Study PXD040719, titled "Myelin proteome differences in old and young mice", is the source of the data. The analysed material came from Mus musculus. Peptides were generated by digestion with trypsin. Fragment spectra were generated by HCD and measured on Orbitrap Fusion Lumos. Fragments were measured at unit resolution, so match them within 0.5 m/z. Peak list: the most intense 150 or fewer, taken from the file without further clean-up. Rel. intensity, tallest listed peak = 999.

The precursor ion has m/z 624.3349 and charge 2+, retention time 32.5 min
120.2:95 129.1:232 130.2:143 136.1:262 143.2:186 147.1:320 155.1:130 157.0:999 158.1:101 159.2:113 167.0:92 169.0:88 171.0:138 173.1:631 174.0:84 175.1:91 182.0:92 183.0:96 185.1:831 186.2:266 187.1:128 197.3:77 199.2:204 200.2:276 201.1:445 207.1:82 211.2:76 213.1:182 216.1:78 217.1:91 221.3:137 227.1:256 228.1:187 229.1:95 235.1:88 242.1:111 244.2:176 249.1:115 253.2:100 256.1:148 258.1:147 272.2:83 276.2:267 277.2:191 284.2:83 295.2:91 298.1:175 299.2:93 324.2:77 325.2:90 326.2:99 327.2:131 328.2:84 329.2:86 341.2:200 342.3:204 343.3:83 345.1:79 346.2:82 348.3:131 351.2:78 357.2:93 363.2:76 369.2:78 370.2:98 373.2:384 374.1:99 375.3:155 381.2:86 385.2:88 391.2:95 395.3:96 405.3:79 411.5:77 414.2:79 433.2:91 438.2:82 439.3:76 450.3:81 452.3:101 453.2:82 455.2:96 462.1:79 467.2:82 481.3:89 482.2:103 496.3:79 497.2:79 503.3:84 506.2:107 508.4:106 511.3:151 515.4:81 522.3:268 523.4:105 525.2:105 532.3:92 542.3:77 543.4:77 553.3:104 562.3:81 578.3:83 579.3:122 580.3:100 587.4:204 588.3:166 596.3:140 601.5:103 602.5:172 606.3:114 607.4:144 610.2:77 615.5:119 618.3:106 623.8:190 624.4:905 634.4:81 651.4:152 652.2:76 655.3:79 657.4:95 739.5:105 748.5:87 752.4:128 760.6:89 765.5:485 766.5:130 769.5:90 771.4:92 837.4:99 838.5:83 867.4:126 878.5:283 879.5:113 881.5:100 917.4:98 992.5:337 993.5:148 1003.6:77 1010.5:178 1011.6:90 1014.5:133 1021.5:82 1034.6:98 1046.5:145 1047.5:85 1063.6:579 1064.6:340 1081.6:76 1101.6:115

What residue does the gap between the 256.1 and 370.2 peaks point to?
Taking the difference yields 114.1, in agreement with asparagine (N), residue mass 114.0.

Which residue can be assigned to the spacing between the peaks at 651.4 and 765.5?
gap=114.1; residue=asparagine (N); residue mass=114.0

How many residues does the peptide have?
The peptide is 11 residues long.

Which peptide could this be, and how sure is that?
ALANLNEFVEK
Conf.: very strong
Runners-up: -

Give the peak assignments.
ion	m/z
immonium F	120.2
y1-H2O	129.1
y1	147.1
a2	157.0
b2	185.1
b3	256.1
y2	276.2
a4	342.3
b4	370.2
y3	375.3
y4	522.3
y4 M+1	523.4
b6-H2O	579.3
precursor-H2O^2+	615.5
y5	651.4
y5 M+1	652.2
y6	765.5
y6 M+1	766.5
y7	878.5
y7 M+1	879.5
y8	992.5
y8 M+1	993.5
y9	1063.6
y9 M+1	1064.6
b10	1101.6

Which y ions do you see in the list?
y1, y2, y3, y4, y5, y6, y7, y8 and y9.

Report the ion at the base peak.
The ion a2 accounts for m/z 157.0: the first 2 residues (AL), charge 1+, minus CO.